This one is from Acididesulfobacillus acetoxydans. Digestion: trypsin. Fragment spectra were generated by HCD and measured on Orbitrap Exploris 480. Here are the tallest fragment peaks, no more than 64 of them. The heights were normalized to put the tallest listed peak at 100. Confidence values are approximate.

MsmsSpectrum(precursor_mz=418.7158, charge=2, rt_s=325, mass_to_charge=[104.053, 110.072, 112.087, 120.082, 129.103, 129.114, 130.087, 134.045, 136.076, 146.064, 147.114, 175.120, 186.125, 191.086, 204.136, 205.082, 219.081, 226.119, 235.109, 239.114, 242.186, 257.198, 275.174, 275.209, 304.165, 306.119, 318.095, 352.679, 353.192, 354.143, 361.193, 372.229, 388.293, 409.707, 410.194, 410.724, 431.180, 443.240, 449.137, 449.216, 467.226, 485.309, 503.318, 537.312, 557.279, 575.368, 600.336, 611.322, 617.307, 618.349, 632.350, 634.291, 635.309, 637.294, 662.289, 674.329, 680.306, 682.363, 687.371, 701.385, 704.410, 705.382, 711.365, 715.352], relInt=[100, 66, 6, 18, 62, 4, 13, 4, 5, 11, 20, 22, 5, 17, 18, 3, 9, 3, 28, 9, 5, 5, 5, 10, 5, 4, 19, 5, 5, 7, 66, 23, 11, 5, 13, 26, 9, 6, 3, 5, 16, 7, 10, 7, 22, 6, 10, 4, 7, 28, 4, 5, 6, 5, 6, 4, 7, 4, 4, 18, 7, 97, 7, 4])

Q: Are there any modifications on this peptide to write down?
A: None to report.

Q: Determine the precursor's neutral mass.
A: In daltons, 835.417, from (m/z − 1.00728) × 2.

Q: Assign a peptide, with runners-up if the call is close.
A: MSDDLKK [99%]

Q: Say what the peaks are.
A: 147.114 y1; 275.209 y2; 388.293 y3; 503.318 y4; 618.349 y5; 705.382 y6; 353.192 y6++; 219.081 b2; 449.137 b4; 129.103 y1-H2O; 130.087 y1-NH3; 257.198 y2-H2O; 485.309 y4-H2O; 600.336 y5-H2O; 687.371 y6-H2O; 191.086 a2; 409.707 prec-H2O++; 318.095 SDD internal; 431.180 SDDL internal; 104.053 imm M

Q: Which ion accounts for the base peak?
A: Peak at m/z 104.053, assigned imm M: the immonium ion of methionine.

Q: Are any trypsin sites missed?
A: Number missed: 1, directly after K6.

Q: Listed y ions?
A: y1, y2, y3, y4, y5 and y6.